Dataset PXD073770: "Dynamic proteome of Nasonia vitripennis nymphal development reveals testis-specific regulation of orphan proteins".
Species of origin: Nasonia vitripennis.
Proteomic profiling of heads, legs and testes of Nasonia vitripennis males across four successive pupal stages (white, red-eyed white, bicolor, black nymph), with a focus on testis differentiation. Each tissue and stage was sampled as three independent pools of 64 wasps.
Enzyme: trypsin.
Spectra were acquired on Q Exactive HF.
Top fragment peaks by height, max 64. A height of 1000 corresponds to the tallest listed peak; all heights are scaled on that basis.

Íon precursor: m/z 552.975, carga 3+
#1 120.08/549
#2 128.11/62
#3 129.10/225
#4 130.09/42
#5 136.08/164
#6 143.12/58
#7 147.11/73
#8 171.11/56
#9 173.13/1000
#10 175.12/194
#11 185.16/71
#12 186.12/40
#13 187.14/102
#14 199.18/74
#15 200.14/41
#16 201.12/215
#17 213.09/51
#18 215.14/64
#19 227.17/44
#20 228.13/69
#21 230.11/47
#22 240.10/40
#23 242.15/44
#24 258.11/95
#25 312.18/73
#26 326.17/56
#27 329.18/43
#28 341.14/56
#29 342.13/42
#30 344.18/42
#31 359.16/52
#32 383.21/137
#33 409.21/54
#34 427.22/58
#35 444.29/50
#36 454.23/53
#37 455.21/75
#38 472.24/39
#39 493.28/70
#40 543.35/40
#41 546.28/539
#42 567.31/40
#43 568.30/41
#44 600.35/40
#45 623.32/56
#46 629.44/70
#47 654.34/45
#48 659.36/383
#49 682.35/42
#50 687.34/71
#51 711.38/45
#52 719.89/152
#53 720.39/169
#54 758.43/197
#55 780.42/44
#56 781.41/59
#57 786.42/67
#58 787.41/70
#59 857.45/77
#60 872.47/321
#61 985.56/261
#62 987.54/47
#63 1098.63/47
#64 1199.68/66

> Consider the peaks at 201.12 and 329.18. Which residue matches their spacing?
A residue mass of 128.06, that of glutamine (Q), matches the observed gap of 128.06.

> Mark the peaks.
imm. Y 136.08, a2 173.13, y1 175.12, internal TI-CO 187.14, internal IL-CO 199.18, internal LN-CO 200.14, b2 201.12, internal TI 215.14, internal IL 227.17, internal LN 228.13, internal QE-CO 230.11, internal QE-H2O 240.10, internal IQ 242.15, internal QE 258.11, y2 312.18, internal ETI-H2O 326.17, b3 329.18, internal QET-H2O 341.14, internal ETI 344.18, internal QET 359.16, y3 383.21, internal IQET 472.24, y8^2 493.28, y4 546.28, y10^2 600.35, b6-H2O 654.34, y5 659.36, y12-H2O^2 719.89, y12-H2O^2+i 720.39, y6 758.43, y7 872.47, y8 985.56, y9 1098.63, y10 1199.68

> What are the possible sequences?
{"SIQETILNVIYAHR": "confident"}

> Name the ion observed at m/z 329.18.
m/z 329.18: b3, the first 3 residues (SIQ), charge 1+.